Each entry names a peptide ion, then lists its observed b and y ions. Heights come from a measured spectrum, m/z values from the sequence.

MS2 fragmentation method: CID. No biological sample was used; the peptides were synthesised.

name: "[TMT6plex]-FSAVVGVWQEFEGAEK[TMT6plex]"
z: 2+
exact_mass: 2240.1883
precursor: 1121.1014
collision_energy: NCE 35
masses: [376.276, 377.239, 464.271, 505.318, 535.308, 576.355, 633.377, 634.376, 676.838, 733.445, 762.419, 790.466, 804.417, 889.534, 909.488, 932.986, 1038.531, 1075.614, 1166.589, 1203.672, 1332.715, 1352.668, 1451.737, 1479.783, 1508.758, 1607.827, 1608.826, 1665.847, 1706.895, 1736.885, 1777.932, 1864.964, 1865.927]
heights: [24, 14, 23, 17, 52, 9, 45, 100, 3, 71, 15, 49, 2, 58, 29, 7, 26, 23, 22, 13, 14, 58, 15, 6, 55, 26, 95, 2, 6, 5, 2, 5, 23]
label: ["y1", "b1", "b2", "y2", "b3", "y3", "y4", "b4", "y9++", "b5", "y5", "b6", "y12++", "b7", "y6", "y15++", "y7", "b8", "y8", "b9", "b10", "y9", "y10", "b11", "y11", "y12", "b12", "b13", "y13", "b14", "y14", "y15", "b15"]

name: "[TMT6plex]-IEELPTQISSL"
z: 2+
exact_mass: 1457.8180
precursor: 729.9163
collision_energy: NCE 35
masses: [219.134, 306.166, 343.254, 419.250, 472.297, 547.309, 601.339, 714.424, 745.409, 858.493, 912.524, 987.536, 1040.583, 1116.578, 1153.667, 1240.699]
heights: [2, 17, 13, 13, 4, 6, 11, 100, 66, 9, 9, 4, 49, 15, 57, 6]
label: ["y2", "y3", "b1", "y4", "b2", "y5", "b3", "b4", "y7", "y8", "b6", "y9", "b7", "y10", "b8", "b9"]

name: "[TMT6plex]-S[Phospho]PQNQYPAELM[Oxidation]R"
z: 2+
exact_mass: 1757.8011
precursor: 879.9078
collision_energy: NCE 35
masses: [322.154, 397.169, 435.238, 494.221, 564.281, 622.280, 681.827, 732.371, 736.323, 864.381, 895.434, 1023.493, 1027.445, 1124.498, 1137.536, 1195.535, 1265.594, 1324.577, 1362.647, 1437.661, 1584.697]
heights: [2, 64, 11, 1, 4, 12, 2, 52, 19, 21, 21, 15, 53, 1, 14, 7, 1, 15, 100, 4, 5]
label: ["y2", "b1", "y3", "b2", "y4", "b3", "y11++", "y6", "b4", "b5", "y7", "y8", "b6", "b7", "y9", "b8", "y10", "b9", "y11", "b10", "b11"]